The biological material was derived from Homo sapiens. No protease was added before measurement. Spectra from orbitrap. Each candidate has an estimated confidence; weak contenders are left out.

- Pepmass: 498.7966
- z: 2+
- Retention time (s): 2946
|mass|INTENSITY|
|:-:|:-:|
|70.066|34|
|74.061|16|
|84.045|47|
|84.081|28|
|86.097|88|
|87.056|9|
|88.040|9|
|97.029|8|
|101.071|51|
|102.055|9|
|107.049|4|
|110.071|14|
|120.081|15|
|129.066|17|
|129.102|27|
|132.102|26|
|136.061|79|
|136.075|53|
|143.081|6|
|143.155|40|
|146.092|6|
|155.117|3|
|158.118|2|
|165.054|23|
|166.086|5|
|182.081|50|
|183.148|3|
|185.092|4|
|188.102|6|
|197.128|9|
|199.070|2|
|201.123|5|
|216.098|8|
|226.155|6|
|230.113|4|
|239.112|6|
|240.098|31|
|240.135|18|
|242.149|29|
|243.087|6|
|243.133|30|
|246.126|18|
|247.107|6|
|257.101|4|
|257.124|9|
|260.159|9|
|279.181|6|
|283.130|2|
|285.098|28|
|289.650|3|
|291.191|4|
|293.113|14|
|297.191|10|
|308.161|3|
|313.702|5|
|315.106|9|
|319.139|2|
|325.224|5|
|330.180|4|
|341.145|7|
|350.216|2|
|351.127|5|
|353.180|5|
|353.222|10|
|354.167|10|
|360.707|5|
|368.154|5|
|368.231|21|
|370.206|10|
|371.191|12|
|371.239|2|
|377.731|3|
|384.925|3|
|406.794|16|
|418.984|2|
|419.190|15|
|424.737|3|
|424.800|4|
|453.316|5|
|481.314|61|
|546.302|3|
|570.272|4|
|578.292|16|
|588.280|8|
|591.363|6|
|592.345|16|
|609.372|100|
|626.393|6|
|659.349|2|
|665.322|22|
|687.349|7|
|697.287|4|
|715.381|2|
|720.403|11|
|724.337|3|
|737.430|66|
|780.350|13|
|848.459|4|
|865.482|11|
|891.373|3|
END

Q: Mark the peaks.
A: y(1) at 132.102; y(2) at 260.159; b(2) at 226.155; b(3) at 297.191; b(4) at 368.231; b(5) at 481.314; b(6) at 609.372; b(7) at 737.430; b(8) at 865.482; y(2)-18 at 242.149; y(2)-17 at 243.133; y(3)-18 at 370.206; y(3)-17 at 371.191; b(3)-18 at 279.181; b(4)-18 at 350.216; b(6)-18 at 591.363; b(6)-17 at 592.345; b(7)-17 at 720.403; b(7)-17^2+ at 360.707; b(8)-17 at 848.459; b(8)-17^2+ at 424.737; a(5) at 453.316; internal PAA at 240.135; imm P at 70.066; imm Q-17 at 84.045; imm K-17 at 84.081; imm L/I at 86.097; imm Q at 101.071

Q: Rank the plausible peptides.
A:
- KPAALQQQL 0.99

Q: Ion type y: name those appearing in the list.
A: y1 and y2.

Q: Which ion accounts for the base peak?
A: Assignment for m/z 609.372: b(6), i.e. the first 6 residues (KPAALQ), charge 1+.

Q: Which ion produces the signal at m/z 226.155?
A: m/z 226.155 is identified as b(2), representing the first 2 residues (KP), charge 1+.

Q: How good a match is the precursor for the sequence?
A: Compared with the calculated m/z (498.7955), the error amounts to +2.3 ppm.